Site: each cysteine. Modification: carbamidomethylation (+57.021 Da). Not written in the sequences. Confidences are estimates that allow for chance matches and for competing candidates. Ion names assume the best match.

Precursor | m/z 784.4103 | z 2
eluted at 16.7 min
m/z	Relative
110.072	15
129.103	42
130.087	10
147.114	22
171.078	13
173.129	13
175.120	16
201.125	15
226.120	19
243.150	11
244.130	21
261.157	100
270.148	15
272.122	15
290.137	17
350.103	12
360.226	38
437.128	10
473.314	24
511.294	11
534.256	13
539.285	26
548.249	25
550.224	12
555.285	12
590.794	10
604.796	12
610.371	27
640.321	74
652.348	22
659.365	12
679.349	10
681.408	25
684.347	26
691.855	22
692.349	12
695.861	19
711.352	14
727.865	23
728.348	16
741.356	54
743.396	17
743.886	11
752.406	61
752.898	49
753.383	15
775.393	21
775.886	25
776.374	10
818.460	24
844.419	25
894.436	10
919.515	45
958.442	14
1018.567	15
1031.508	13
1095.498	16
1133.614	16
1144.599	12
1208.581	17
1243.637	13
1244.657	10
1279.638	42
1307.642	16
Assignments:
147.114: y1
261.157: y2
360.226: y3
473.314: y4
610.371: y5
681.408: y6
818.460: y7
919.515: y8
1133.614: y10
684.347: y12 2+
727.865: y13 2+
201.125: b2
550.224: b5
958.442: b9
1095.498: b10
548.249: b10 2+
1208.581: b11
604.796: b11 2+
1307.642: b12
711.352: b13 2+
129.103: y1-H2O
130.087: y1-NH3
244.130: y2-NH3
652.348: y12-CH4SO 2+
695.861: y13-CH4SO 2+
270.148: b3-H2O
894.436: b9-CH4SO
173.129: a2
752.406: parent-CH4SO 2+
775.393: parent-H2O 2+
775.886: parent-NH3 2+
350.103: internal SM[Oxidation]D
110.072: H immonium
Suggested sequence: LSSM[Oxidation]DVTHAHLVNK, 90%
Mods: oxidation on M4
Elemental formula: C66H110N20O22S
Calculated mass: 1566.7824 Da
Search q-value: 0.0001
Protein match: Glycine N-acyltransferase (GLYAT, Q6IB77)
Position in protein: 170-183
Observed mass: 1566.806 Da
Order not shown by the fragments: S3-M4

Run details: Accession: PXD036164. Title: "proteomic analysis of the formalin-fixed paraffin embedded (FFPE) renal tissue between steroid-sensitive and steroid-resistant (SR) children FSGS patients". Sample origin: Homo sapiens. Conditions of this sample: material: kidney biopsy, formalin-fixed paraffin-embedded; clinical group: focal segmental glomerulosclerosis (children). The proteins underwent trypsin digestion. Which instrument and fragmentation? Q Exactive HF and HCD.